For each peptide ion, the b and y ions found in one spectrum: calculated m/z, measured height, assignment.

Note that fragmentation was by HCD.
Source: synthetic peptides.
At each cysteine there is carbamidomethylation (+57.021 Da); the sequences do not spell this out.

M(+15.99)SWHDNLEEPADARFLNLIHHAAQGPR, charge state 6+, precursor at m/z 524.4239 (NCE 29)
175.119;0.272 (y1)
246.133;0.059 (y7^3)
272.172;0.201 (y2)
329.193;0.424 (y3)
368.696;0.339 (y7^2)
394.145;0.149 (b6^2)
437.226;0.899 (y8^2)
450.687;0.109 (b7^2)
457.252;0.484 (y4)
493.768;0.323 (y9^2)
528.289;0.275 (y5)
550.310;0.208 (y10^2)
567.653;0.375 (y15^3)
579.730;0.164 (b9^2)
599.326;0.493 (y6)
605.996;0.801 (y16^3)
607.331;0.373 (y11^2)
629.675;0.657 (y17^3)
662.026;1.000 (y18^3)
705.040;0.203 (y19^3)
736.385;0.429 (y7)
748.054;0.106 (y20^3)
787.283;0.151 (b6)
873.444;0.174 (y8)
900.367;0.125 (b7)
1029.409;0.111 (b8)
1158.452;0.186 (b9)

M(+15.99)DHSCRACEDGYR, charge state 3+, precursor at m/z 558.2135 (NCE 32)
175.119;0.087 (y1)
263.070;0.055 (b2)
395.204;0.307 (y3)
400.129;0.052 (b3)
402.150;0.029 (b6^2)
487.161;0.013 (b4)
510.231;0.102 (y4)
513.725;0.041 (y8^2)
517.684;0.027 (b8^2)
593.740;0.227 (y9^2)
637.256;1.000 (y10^2)
639.273;0.082 (y5)
639.718;0.097 (b10^2)
668.229;0.053 (b11^2)
705.786;0.495 (y11^2)
749.761;0.011 (b12^2)
763.299;0.205 (y12^2)
799.304;0.071 (y6)
870.341;0.042 (y7)

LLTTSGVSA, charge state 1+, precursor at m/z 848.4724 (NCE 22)
420.209;0.120 (y5)
516.303;0.086 (b5)
521.257;0.147 (y6)
573.324;0.228 (b6)
622.304;0.254 (y7)
672.393;1.000 (b7)
759.425;0.294 (b8)

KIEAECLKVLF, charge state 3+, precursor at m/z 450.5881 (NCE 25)
166.086;1.000 (y1)
242.186;0.086 (b2)
279.170;0.083 (y2)
286.158;0.019 (b5^2)
310.213;0.009 (y5^2)
366.173;0.015 (b6^2)
371.229;0.078 (b3)
378.239;0.010 (y3)
390.228;0.041 (y6^2)
422.715;0.003 (b7^2)
442.266;0.169 (b4)
486.763;0.054 (b8^2)
506.334;0.163 (y4)
536.297;0.553 (b9^2)
571.309;0.187 (b5)
592.839;0.495 (b10^2)
619.418;0.150 (y5)
731.339;0.095 (b6)
779.448;0.062 (y6)
844.423;0.192 (b7)
908.491;0.003 (y7)
972.518;0.088 (b8)
1071.587;0.012 (b9)

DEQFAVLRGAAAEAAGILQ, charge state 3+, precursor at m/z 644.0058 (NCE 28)
147.076;1.000 (y1)
245.077;0.102 (b2)
260.160;0.695 (y2)
373.135;0.139 (b3)
373.245;0.018 (y3)
430.266;0.029 (y4)
501.303;0.024 (y5)
520.204;0.043 (b4)
544.280;0.031 (b10^2)
572.340;0.016 (y6)
579.799;0.067 (b11^2)
591.241;0.073 (b5)
615.317;0.073 (b12^2)
679.839;0.221 (b13^2)
690.309;0.048 (b6)
715.357;0.203 (b14^2)
750.876;0.124 (b15^2)
772.420;0.029 (y8)
779.386;0.368 (b16^2)
835.928;0.043 (b17^2)
843.457;0.031 (y9)
843.470;0.031 (y17^2)
959.495;0.036 (b8)
1087.553;0.066 (b10)
1158.590;0.059 (b11)
1229.627;0.045 (b12)
1557.766;0.019 (b16)

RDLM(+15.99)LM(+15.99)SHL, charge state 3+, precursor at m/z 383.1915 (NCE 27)
132.102;0.480 (y1)
266.631;0.060 (b4^2)
269.161;0.216 (y2)
272.135;0.345 (b2)
308.660;0.104 (y5^2)
356.193;0.239 (y3)
385.219;1.000 (b3)
503.228;0.275 (y4)
532.255;0.343 (b4)
616.312;0.258 (y5)
645.339;0.098 (b5)

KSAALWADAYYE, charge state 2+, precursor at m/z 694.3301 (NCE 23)
148.060;0.217 (y1)
287.171;0.006 (b3)
311.124;0.750 (y2)
358.208;0.024 (b4)
422.222;0.009 (b8^2)
457.740;0.057 (b9^2)
471.293;0.104 (b5)
474.187;0.057 (y3)
539.272;0.051 (b10^2)
545.224;0.008 (y4)
620.803;0.039 (b11^2)
657.372;0.086 (b6)
660.251;0.008 (y5)
728.409;0.053 (b7)
731.288;0.028 (y6)
843.436;0.054 (b8)
914.473;0.308 (b9)
917.368;0.037 (y7)
1030.452;0.005 (y8)
1077.536;1.000 (b10)
1240.600;0.178 (b11)

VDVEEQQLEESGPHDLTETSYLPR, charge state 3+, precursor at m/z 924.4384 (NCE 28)
175.119;0.103 (y1)
215.103;0.397 (b2)
272.172;0.348 (y2)
314.171;0.510 (b3)
385.256;0.139 (y3)
443.214;0.304 (b4)
548.319;0.100 (y4)
572.256;0.201 (b5)
635.351;0.151 (y5)
666.333;0.084 (y11^2)
700.315;0.146 (b6)
714.859;0.141 (y12^2)
736.399;0.250 (y6)
743.370;0.298 (y13^2)
786.886;0.505 (y14^2)
828.373;0.144 (b7)
851.408;0.442 (y15^2)
865.441;0.170 (y7)
903.413;0.069 (b16^2)
915.929;1.000 (y16^2)
966.489;0.229 (y8)
972.471;0.997 (y17^2)
1036.500;0.715 (y18^2)
1079.573;0.164 (y9)
1100.529;0.510 (y19^2)
1165.051;0.788 (y20^2)
1194.600;0.183 (y10)
1229.572;0.532 (y21^2)
1279.106;0.326 (y22^2)
1336.620;0.141 (y23^2)
1428.712;0.098 (y12)
1485.733;0.154 (y13)
1572.765;0.103 (y14)

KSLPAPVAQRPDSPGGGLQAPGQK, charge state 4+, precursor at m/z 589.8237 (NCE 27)
147.113;0.021 (y1)
213.639;0.003 (b4^2)
215.126;0.084 (y4^2)
249.158;0.003 (b5^2)
250.645;0.023 (y5^2)
275.171;0.011 (y2)
297.684;0.087 (b6^2)
314.674;0.067 (y6^2)
329.218;0.028 (b3)
332.193;0.034 (y3)
347.218;0.022 (b7^2)
371.216;0.036 (y7^2)
382.737;0.020 (b8^2)
399.727;0.010 (y8^2)
426.271;0.006 (b4)
428.238;0.014 (y9^2)
429.246;0.409 (y4)
446.766;0.006 (b9^2)
449.917;0.004 (b13^3)
482.268;0.027 (b14^3)
497.308;0.116 (b5)
500.283;0.347 (y5)
501.276;0.108 (b15^3)
505.275;0.053 (y11^2)
520.283;0.019 (b16^3)
524.817;0.050 (b10^2)
539.290;0.065 (b17^3)
548.791;0.003 (y12^2)
576.985;0.017 (b18^3)
619.671;0.007 (b19^3)
620.662;0.040 (y19^3)
628.341;0.386 (y6)
630.857;0.046 (b12^2)
643.350;0.038 (b20^3)
644.341;0.020 (y20^3)
674.373;0.185 (b13^2)
676.692;0.007 (y21^3)
693.429;0.033 (b7)
714.387;0.002 (y22^3)
732.881;0.005 (y15^2)
737.394;0.004 (b23^3)
741.425;0.023 (y7)
751.410;0.080 (b15^2)
764.466;0.008 (b8)
779.920;0.091 (b16^2)
796.911;0.016 (y16^2)
798.447;0.023 (y8)
808.431;1.000 (b17^2)
832.429;0.052 (y17^2)
855.468;0.017 (y9)
864.973;0.214 (b18^2)
881.963;0.015 (y18^2)
912.490;0.031 (y10)
929.003;0.039 (b19^2)
930.490;0.015 (y19^2)
964.521;0.024 (b20^2)
966.008;0.007 (y20^2)
1014.535;0.001 (y21^2)
1096.575;0.002 (y12)
1260.706;0.003 (b12)
1347.738;0.002 (b13)

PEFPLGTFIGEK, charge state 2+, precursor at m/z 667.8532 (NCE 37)
147.113;0.158 (y1)
227.103;1.000 (b2)
276.155;0.038 (y2)
333.177;0.161 (y3)
374.171;0.142 (b3)
446.261;0.132 (y4)
481.271;0.081 (y9^2)
554.805;0.019 (y10^2)
593.329;0.091 (y5)
694.377;0.053 (y6)
751.398;0.214 (y7)
864.483;0.105 (y8)
961.535;0.288 (y9)
1108.604;0.064 (y10)
1237.646;0.014 (y11)

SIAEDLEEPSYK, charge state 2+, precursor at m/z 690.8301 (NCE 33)
147.113;0.213 (y1)
201.123;0.955 (b2)
272.160;0.268 (b3)
310.176;0.118 (y2)
397.208;0.118 (y3)
401.203;0.052 (b4)
494.261;1.000 (y4)
623.304;0.205 (y5)
629.314;0.041 (b6)
752.346;0.238 (y6)
865.430;0.202 (y7)
980.457;0.322 (y8)
1109.500;0.172 (y9)
1180.537;0.406 (y10)

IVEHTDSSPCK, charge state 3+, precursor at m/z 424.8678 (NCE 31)
147.113;0.286 (y1)
213.160;0.109 (b2)
348.172;0.042 (b6^2)
466.201;1.000 (y8^2)
479.261;0.021 (b4)
530.722;0.283 (y9^2)
563.745;0.013 (b10^2)
580.256;0.687 (y10^2)
693.287;0.330 (y6)
794.335;0.746 (y7)
931.394;0.216 (y8)
1060.436;0.038 (y9)